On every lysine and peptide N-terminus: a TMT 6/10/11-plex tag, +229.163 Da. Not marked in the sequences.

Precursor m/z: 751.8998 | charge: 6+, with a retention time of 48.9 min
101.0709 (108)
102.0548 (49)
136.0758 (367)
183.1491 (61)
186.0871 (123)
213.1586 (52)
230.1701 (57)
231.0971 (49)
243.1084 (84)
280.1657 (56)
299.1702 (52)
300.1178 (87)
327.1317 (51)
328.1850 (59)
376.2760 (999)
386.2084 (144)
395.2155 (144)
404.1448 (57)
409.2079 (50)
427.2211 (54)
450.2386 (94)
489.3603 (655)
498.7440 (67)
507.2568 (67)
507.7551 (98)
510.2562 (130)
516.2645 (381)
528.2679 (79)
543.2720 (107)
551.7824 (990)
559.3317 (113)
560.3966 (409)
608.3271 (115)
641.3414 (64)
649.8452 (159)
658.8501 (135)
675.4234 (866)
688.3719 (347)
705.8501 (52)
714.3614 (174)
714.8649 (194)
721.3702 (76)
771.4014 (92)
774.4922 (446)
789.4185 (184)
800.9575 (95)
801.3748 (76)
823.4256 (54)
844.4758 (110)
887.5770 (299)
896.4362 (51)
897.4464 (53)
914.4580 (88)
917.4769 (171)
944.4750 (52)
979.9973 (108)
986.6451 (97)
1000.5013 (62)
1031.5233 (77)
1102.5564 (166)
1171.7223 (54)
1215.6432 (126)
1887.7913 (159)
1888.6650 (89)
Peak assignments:
376.2760 → y1
489.3603 → y2
560.3966 → y3
675.4234 → y4
774.4922 → y5
887.5770 → y6
986.6451 → y7
1171.7223 → y9
800.9575 → y14++
844.4758 → y15++
559.3317 → b3
688.3719 → b4
789.4185 → b5
917.4769 → b6
1031.5233 → b7
1102.5564 → b8
1215.6432 → b9
771.4014 → b5-H2O
186.0871 → internal NA
213.1586 → internal VL
231.0971 → internal ET
243.1084 → internal QN
299.1702 → internal NAL
328.1850 → internal LVD
427.2211 → internal PISE
528.2679 → internal PISET
101.0709 → imm. Q
102.0548 → imm. E
136.0758 → imm. Y
230.1701 → intact tag
Top hit: ISEETQNALTELSQNAGYPISETLSGSGDLGQVLVDAIK
Confidence in the match: highly likely
Mods: only the fixed ones; Molecular formula: C189[13C]8H323N47[15N]2O70; Theoretical neutral mass: 4505.3430 Da; Precursor mass error: +2.7 ppm; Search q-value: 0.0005; Order not fixed by the main ion series: I1-E3, T10-L24, G26-L30, G31-Q32

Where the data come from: The proteins were cleaved with trypsin. Acquired with HCD fragmentation.